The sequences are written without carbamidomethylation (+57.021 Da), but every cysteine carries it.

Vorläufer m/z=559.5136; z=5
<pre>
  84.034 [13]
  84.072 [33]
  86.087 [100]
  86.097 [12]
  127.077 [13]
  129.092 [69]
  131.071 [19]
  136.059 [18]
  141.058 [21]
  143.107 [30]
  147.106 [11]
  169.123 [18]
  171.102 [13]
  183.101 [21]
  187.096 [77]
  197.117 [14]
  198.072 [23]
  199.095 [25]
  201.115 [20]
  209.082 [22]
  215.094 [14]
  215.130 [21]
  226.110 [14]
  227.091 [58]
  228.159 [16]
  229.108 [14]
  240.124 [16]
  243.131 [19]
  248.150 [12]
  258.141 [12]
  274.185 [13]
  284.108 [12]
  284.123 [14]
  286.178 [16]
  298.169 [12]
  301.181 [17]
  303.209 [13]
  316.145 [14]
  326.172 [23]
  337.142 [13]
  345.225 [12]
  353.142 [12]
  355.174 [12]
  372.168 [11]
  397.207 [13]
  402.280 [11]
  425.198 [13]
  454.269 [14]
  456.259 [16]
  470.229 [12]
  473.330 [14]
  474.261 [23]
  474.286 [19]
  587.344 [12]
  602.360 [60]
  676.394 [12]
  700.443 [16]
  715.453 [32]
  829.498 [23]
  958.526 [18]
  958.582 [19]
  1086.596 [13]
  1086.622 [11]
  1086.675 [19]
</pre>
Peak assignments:
- imm. L/I, 86.097
- y2, 303.209
- y3, 402.280
- y5, 602.360
- y6, 715.453
- y9, 1086.622
Proposed sequence: ASGLLSGPEVKPVTENKEELIEAVRK 60%

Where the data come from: Sample: Bacillus subtilis. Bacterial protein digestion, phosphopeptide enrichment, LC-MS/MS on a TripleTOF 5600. Sample details: extract: phosphopeptide enrichment. The digestion used trypsin. Measurements were performed with TripleTOF 5600 as the instrument.